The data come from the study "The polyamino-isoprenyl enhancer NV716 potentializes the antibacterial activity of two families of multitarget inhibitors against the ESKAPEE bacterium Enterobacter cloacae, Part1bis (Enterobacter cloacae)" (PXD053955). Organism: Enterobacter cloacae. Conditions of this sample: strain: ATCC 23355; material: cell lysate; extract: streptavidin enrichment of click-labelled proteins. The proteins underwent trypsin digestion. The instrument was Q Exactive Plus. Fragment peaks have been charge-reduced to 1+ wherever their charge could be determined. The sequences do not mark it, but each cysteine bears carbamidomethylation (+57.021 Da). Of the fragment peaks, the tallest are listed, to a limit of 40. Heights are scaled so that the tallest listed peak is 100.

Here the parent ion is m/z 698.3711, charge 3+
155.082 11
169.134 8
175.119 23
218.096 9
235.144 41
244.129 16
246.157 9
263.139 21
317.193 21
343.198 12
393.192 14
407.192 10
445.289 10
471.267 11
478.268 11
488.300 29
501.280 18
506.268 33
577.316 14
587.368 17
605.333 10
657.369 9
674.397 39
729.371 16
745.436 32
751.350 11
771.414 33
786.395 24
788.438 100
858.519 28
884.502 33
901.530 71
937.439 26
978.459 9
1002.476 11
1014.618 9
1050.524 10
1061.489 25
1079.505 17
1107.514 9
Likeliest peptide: VYSGVVNSGDTILNSVK[Carbamyl]AAR
How sure: fairly high, 90%
Chemical formula: C89H149N27O31
Calculated mass: 2092.0913 Da
Error: +0.1 ppm
Share of listed intensity explained: 71%
Bond coverage: 14 of 19
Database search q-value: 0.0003
Peaks accounted for: 788.438 y7+, 901.530 y8+, 235.144 a2+, 674.397 y6+, 884.502 y8-NH3+, 771.414 y7-NH3+, 506.268 b5+, 488.300 y4+, 1061.489 b11-H2O+, 175.119 y1+, 317.193 y3+, 263.139 b2+, 587.368 y5+, 1079.505 b11+, 244.129 int(SGV), 343.198 int(SGVV), 478.268 a5+, 471.267 y4-NH3+, 407.192 b4+, 605.333 b6+, 657.369 y6-NH3+, 1014.618 y9+, 978.459 b10+, 246.157 y2+